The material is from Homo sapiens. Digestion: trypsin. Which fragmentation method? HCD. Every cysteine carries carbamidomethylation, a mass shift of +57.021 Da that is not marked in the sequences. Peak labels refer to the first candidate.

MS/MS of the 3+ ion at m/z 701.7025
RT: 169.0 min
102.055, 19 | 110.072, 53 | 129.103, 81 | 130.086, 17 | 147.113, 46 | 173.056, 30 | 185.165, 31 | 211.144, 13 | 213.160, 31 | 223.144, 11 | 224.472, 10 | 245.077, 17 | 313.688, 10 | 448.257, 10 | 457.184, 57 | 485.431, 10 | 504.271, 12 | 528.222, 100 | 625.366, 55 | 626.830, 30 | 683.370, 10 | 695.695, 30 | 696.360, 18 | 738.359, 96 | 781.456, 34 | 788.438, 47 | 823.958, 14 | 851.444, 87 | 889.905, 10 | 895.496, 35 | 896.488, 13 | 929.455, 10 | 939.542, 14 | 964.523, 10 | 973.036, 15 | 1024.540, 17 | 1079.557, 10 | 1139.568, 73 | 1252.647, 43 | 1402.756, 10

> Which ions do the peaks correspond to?
Imm-E (102.055), Imm-H (110.072), y1-H2O+ (129.103), y1-NH3+ (130.086), y1+ (147.113), b1+ (173.056), int LV-CO (185.165), int PL (211.144), int LV (213.160), int DE (245.077), y8++ (448.257), b3+ (457.184), b4+ (528.222), y5+ (625.366), y11++ (626.830), y12++ (683.370), prec-H2O+++ (695.695), b6+ (738.359), y7+ (781.456), y14++ (788.438), y15++ (823.958), b7+ (851.444), y8+ (895.496), b16++ (929.455), b8+ (964.523), y9+ (1024.540), b9+ (1079.557), y10+ (1139.568), y11+ (1252.647)

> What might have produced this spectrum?
[Carbamyl]-EFHAPLIIDENGVHELVK (prob. 99%)

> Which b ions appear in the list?
b1, b3, b4, b6, b7, b8, b9 and b16.